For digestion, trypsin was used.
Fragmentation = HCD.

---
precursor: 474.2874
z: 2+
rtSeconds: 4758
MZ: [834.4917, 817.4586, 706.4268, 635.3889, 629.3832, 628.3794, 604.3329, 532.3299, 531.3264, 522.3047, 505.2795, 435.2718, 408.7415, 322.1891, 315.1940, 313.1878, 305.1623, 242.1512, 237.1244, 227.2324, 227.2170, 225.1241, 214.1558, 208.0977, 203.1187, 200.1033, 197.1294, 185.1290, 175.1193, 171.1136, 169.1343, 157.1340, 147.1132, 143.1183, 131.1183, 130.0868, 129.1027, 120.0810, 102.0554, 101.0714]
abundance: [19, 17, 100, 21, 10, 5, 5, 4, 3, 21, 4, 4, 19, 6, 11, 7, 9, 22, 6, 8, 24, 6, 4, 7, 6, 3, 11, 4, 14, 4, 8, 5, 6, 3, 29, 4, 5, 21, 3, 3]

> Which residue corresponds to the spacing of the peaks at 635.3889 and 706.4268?
Taking the difference yields 71.0379, in agreement with alanine (A), residue mass 71.0371.

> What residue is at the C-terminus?
Arginine (R).

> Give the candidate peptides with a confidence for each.
IQALSLFR
Confidence: 99%
Competing matches: none found

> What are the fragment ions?
101.0714 Q immonium | 120.0810 F immonium | 157.1340 int(AL-28) | 175.1193 y1 | 185.1290 int(AL) | 200.1033 int(QA) | 214.1558 a2 | 225.1241 b2-17 | 242.1512 b2 | 305.1623 y2-17 | 313.1878 b3 | 322.1891 y2 | 408.7415 y7-18^2 | 435.2718 y3 | 505.2795 y4-17 | 522.3047 y4 | 635.3889 y5 | 706.4268 y6 | 817.4586 y7-17 | 834.4917 y7

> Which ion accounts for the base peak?
The peak at m/z 706.4268 is y6: the last 6 residues (ALSLFR), charge 1+.

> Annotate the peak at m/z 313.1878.
The ion observed at m/z 313.1878 is b3. It represents the first 3 residues (IQA), charge 1+.

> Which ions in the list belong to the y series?
y1, y2, y3, y4, y5, y6 and y7.